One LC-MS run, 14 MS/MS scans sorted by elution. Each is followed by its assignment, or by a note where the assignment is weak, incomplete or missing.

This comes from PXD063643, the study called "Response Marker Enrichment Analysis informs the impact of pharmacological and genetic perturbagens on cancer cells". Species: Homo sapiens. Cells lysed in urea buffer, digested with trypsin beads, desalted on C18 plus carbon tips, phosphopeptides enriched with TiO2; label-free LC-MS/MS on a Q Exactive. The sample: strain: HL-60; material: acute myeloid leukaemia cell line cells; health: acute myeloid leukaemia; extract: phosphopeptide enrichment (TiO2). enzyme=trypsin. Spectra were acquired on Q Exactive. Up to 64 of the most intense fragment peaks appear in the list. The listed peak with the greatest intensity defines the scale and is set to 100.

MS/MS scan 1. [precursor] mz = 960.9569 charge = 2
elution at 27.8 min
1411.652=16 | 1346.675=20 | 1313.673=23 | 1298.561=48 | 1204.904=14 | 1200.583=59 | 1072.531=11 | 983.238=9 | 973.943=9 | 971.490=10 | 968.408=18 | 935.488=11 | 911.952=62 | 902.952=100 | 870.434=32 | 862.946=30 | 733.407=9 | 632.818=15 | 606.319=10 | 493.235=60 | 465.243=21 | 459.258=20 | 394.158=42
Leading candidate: QPGQVIGATTPSTGS(ph)PTNK
Estimated confidence: moderate, 65%
Runners-up: QPGQVIGATTPS(ph)TGSPTNK - very weak, 15%; QPGQVIGATTPST(ph)GSPTNK - very weak, 10%
Positional isomers that this scan does not fully resolve.
Precursor neutral mass: 1919.899 Da
What each peak is (first sequence):
459.258  y4
493.235  b5-NH3
606.319  b6-NH3
733.407  b8-H2O
870.434  y9-H3PO4
911.952  precursor-H3PO4++
935.488  b10-H2O
968.408  y9
971.490  y10-H3PO4
1072.531  y11-H3PO4
1200.583  y13-H3PO4
1298.561  y13
1313.673  y14-H3PO4
1411.652  y14

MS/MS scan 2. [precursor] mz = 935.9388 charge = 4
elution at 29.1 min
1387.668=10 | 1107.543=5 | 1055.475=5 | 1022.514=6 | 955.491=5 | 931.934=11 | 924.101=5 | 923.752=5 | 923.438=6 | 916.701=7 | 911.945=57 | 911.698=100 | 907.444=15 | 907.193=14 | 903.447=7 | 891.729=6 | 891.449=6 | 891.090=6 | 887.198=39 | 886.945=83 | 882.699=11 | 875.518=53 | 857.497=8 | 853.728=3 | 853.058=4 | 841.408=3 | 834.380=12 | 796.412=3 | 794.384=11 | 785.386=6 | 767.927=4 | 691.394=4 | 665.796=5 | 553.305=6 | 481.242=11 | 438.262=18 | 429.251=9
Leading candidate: ARPSS(ph)PSTSWHRPAS(ph)PC(cam)PSPGPGHTLPPKPPSPR
Estimated confidence: very weak, 20%
Runners-up: ARPS(ph)SPSTSWHRPAS(ph)PC(cam)PSPGPGHTLPPKPPSPR - very weak, 5%; something unlisted - moderate, 75%
Positional isomers that this scan does not fully resolve.
Precursor neutral mass: 3739.726 Da
What each peak is (first sequence):
429.251  y8-H2O++
438.262  y8++
553.305  y5
767.927  y15++
834.380  b15-H3PO4++
857.497  y8-H2O
875.518  y8
1022.514  y28+++
1107.543  y21++

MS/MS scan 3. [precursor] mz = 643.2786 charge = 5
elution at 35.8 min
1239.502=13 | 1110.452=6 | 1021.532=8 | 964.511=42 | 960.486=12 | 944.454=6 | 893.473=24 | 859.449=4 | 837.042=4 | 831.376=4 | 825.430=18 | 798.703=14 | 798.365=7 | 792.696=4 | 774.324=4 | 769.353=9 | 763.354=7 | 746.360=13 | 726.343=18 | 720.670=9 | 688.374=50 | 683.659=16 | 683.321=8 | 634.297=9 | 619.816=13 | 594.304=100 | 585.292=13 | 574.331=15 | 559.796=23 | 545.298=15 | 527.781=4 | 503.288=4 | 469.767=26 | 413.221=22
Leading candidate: KS(ph)HSANDSEEFFREDDGGADLHNATNLR
Estimated confidence: very weak, 35%
Runners-up: KSHS(ph)ANDSEEFFREDDGGADLHNATNLR - very weak, 35%; KSHSANDS(ph)EEFFREDDGGADLHNATNLR - very weak, 20%
Positional isomers that this scan does not fully resolve.
Precursor neutral mass: 3211.357 Da
What each peak is (first sequence):
413.221  y7++
469.767  y8++
503.288  y4
574.331  y5
619.816  y12++
634.297  y17+++
683.321  y18+++
683.659  y18+++ isotope
688.374  y6
726.343  y19+++
769.353  y20+++
798.365  y21+++
798.703  y21+++ isotope
825.430  y7

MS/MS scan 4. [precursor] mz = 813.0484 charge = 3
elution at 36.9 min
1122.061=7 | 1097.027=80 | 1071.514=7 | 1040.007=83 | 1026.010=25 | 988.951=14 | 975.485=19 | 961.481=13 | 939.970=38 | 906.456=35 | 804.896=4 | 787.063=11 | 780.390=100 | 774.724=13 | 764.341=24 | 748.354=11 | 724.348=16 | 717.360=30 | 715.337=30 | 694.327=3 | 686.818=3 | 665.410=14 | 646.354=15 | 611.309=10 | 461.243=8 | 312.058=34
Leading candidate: PTWGARPAS(ph)PDRFAVSAEAENK
Estimated confidence: weak, 60%
Runners-up: PT(ph)WGARPASPDRFAVSAEAENK - very weak, 30%
Positional isomers that this scan does not fully resolve.
Precursor neutral mass: 2436.123 Da
What each peak is (first sequence):
461.243  y4
611.309  y11++
686.818  b12++
717.360  y13++
748.354  y7
780.390  precursor-H3PO4+++
906.456  b9-H3PO4
939.970  b18-H3PO4++
975.485  b19-H3PO4++
988.951  b18++
1040.007  b20-H3PO4++
1097.027  b21-H3PO4++

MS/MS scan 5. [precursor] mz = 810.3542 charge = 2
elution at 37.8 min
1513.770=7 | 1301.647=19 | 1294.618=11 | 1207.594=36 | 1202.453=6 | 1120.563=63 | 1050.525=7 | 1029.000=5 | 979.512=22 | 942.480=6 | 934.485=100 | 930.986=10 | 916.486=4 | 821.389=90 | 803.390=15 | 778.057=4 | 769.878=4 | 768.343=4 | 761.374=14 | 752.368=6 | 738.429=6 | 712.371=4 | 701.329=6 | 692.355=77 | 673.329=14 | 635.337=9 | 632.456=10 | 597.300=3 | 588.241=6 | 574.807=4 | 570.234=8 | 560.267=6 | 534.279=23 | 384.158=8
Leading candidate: S(ph)ASSSWLEGTSTQAK
Estimated confidence: moderate, 80%
Runners-up: SAS(ph)SSWLEGTSTQAK - very weak, 15%
Positional isomers that this scan does not fully resolve.
Precursor neutral mass: 1618.694 Da
What each peak is (first sequence):
534.279  y5
588.241  b6-H3PO4
635.337  y6
692.355  y7
701.329  b7-H3PO4
761.374  precursor-H3PO4++
803.390  y8-H2O
821.389  y8
916.486  y9-H2O
934.485  y9
1120.563  y10
1207.594  y11
1294.618  y12

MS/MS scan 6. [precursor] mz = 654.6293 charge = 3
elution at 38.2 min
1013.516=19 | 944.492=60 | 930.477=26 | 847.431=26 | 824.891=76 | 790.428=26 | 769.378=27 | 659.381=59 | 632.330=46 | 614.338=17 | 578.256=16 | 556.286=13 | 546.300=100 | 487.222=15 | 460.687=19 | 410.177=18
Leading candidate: TPQC(cam)QHVS(ph)PGMLGSINR
Estimated confidence: strong, 85%
Runners-up: something unlisted - very weak, 15%
Chemical formula: C77H129N26O28PS2 | Intensity explained: 56% | Bond coverage: 5 of 16 | Precursor neutral mass: 1960.866 Da
What each peak is:
546.300  y5
659.381  y6
769.378  y14-H3PO4++
790.428  y7
847.431  y8
944.492  y9
1013.516  y10-H3PO4

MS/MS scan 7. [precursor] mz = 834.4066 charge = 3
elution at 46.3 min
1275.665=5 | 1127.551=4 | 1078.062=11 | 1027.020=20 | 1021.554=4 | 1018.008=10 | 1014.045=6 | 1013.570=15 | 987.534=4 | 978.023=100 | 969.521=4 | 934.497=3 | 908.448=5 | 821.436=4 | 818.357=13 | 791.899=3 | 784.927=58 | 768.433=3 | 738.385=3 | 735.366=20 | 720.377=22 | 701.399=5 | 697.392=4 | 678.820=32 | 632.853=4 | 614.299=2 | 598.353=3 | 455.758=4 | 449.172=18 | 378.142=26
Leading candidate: (pyro)-QHEAPSNRPLNELLTPQGPS(ph)PR
Estimated confidence: strong, 90%
Chemical formula: C104H166N33O37P | Intensity explained: 64% | Bond coverage: 7 of 21 | Precursor neutral mass: 2500.198 Da
What each peak is:
378.142  b3
614.299  b11++
678.820  b12++
720.377  y7-H3PO4
735.366  b13++
791.899  b14++
818.357  y7
821.436  y8-H3PO4
978.023  y18-H3PO4++
1018.008  y18-H2O++
1027.020  y18++
1078.062  y20-H3PO4++
1127.551  y10-H2O

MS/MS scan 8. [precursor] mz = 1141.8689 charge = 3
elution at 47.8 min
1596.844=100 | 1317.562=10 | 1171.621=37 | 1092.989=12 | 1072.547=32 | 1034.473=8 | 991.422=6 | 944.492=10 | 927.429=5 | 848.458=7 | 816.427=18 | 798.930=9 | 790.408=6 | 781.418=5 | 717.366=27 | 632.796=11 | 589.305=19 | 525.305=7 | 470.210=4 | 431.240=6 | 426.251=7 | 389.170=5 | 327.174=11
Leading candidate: ASETVSEAS(ph)PGSTASQTGVPTQVVQQVQGTQQR
Estimated confidence: weak, 45%
Runners-up: ASETVS(ph)EASPGSTASQTGVPTQVVQQVQGTQQR - very weak, 10%; ASETVSEASPGSTAS(ph)QTGVPTQVVQQVQGTQQR - very weak, 10%; ASETVSEASPGS(ph)TASQTGVPTQVVQQVQGTQQR - very weak, 10%; something unlisted - very weak, 25%
Positional isomers that this scan does not fully resolve.
Precursor neutral mass: 3422.585 Da
What each peak is (first sequence):
389.170  b4
431.240  y3
525.305  int(PTQVV)
589.305  y5
717.366  y6
790.408  y14-NH3++
798.930  y14++
816.427  y7
848.458  y15++
944.492  y8
1072.547  y9
1171.621  y10
1596.844  y14

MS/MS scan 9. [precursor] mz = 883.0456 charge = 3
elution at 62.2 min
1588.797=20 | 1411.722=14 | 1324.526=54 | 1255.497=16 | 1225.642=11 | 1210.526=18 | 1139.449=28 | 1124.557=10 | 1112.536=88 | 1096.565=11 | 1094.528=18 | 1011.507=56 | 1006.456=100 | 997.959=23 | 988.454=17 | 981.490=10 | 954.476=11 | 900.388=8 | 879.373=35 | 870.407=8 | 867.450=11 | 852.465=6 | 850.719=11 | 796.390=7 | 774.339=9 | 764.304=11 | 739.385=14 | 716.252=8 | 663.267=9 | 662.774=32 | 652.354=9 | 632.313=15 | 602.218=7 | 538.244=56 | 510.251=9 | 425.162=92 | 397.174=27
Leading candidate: (ac)-MNHLPEDMENALTGSQSS(ph)HASLR
Estimated confidence: weak, 50%
Runners-up: (ac)-MNHLPEDMENALTGSQSSHAS(ph)LR - weak, 40%; (ac)-MNHLPEDMENALTGSQS(ph)SHASLR - very weak, 10%
Positional isomers that this scan does not fully resolve.
Precursor neutral mass: 2646.115 Da
What each peak is (first sequence):
425.162  b3
510.251  a4
538.244  b4
602.218  int(PEDME)
652.354  y6-H3PO4
662.774  b11++
739.385  y7-H3PO4
867.450  y8-H3PO4
879.373  b7
954.476  y9-H3PO4
1006.456  y19-H3PO4++
1011.507  y10-H3PO4
1112.536  y11-H3PO4
1139.449  b9
1210.526  y11
1225.642  y12-H3PO4
1324.526  b11

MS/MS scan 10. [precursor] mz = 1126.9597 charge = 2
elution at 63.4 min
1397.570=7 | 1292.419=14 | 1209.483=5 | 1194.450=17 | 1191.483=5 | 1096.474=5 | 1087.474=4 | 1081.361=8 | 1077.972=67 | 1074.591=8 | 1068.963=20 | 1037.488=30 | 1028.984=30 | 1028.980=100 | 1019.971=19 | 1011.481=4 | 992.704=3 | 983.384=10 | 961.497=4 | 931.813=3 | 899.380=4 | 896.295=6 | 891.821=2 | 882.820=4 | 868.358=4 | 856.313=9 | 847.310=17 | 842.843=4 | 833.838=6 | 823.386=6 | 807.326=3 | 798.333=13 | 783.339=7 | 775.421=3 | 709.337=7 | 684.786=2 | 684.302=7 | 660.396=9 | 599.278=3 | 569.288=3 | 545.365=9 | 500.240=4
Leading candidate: RGTGQS(ph)DDS(ph)DIWDDTALIK
Estimated confidence: moderate, 75%
Runners-up: RGT(ph)GQSDDS(ph)DIWDDTALIK - very weak, 25%
Positional isomers that this scan does not fully resolve.
Precursor neutral mass: 2251.905 Da
What each peak is (first sequence):
545.365  y5
569.288  b6-H3PO4
660.396  y6
684.302  b7-H3PO4
775.421  y7
856.313  b15-H3PO4++
891.821  b16-H3PO4++
896.295  b15-H2O++
931.813  b16-H2O++
961.497  y8
1074.591  y9
1077.972  precursor-H3PO4++
1081.361  b10-H3PO4
1194.450  b11-H3PO4
1292.419  b11

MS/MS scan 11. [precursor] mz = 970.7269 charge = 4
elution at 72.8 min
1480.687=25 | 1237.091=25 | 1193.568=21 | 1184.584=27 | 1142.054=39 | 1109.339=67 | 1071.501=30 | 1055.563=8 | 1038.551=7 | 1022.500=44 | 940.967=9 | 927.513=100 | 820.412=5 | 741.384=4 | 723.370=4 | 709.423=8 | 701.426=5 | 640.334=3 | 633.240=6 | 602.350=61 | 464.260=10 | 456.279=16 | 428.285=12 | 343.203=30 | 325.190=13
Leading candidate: ASAILPGVLGSETLSNEVFQES(ph)EEEKQPEVPSSLAK
Estimated confidence: strong, 90%
Chemical formula: C165H268N41O64P | Intensity explained: 73% | Bond coverage: 8 of 35 | Precursor neutral mass: 3878.878 Da
What each peak is:
325.190  b4-H2O
343.203  b4
428.285  a5
456.279  b5
464.260  y9++
602.350  y6
701.426  y7
709.423  b8
820.412  y15-H3PO4++
927.513  y9
1022.500  y18-H3PO4++
1038.551  y10-NH3
1055.563  y10
1071.501  y18++
1193.568  y21-H3PO4++
1237.091  y22-H3PO4++
1480.687  y27-H3PO4++

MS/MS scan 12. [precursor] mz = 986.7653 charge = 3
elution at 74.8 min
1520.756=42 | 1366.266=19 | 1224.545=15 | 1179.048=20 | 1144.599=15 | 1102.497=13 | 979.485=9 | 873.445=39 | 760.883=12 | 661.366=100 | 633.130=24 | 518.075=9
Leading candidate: LEEDPDGEEGSS(ph)IPWNHLPDPEIFR
Estimated confidence: very weak, 30%
Runners-up: LEEDPDGEEGS(ph)SIPWNHLPDPEIFR - very weak, 30%; something unlisted - weak, 40%
Positional isomers that this scan does not fully resolve.
Precursor neutral mass: 2957.274 Da
What each peak is (first sequence):
661.366  y5
760.883  y12++
873.445  y7
1520.756  y12

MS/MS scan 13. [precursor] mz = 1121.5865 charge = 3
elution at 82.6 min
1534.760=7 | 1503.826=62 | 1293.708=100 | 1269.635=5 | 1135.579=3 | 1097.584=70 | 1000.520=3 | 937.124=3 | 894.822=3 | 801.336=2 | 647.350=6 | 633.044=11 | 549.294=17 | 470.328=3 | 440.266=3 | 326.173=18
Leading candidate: STEPELIQVKS(ph)ELPLDPLPVPTEEGNPLLK
Estimated confidence: very weak, 30%
Runners-up: S(ph)TEPELIQVKSELPLDPLPVPTEEGNPLLK - very weak, 15%; ST(ph)EPELIQVKSELPLDPLPVPTEEGNPLLK - very weak, 15%; something unlisted - weak, 40%
Positional isomers that this scan does not fully resolve.
Precursor neutral mass: 3361.738 Da
What each peak is (first sequence):
470.328  y4
549.294  y10++
647.350  y12++
1000.520  y9
1097.584  y10
1293.708  y12
1503.826  y14
1534.760  b13

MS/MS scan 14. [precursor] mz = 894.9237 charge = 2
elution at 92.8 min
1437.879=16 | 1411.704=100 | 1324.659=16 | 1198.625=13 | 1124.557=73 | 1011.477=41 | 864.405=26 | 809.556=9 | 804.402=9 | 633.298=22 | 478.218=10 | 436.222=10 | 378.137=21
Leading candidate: S(ph)PLSSILFSALDSDTR
Estimated confidence: strong, 90%
Chemical formula: C74H122N19O30P | Intensity explained: 78% | Bond coverage: 6 of 15 | Precursor neutral mass: 1787.833 Da
What each peak is:
378.137  b3
478.218  y4
864.405  y8
1011.477  y9
1124.557  y10
1324.659  y12
1411.704  y13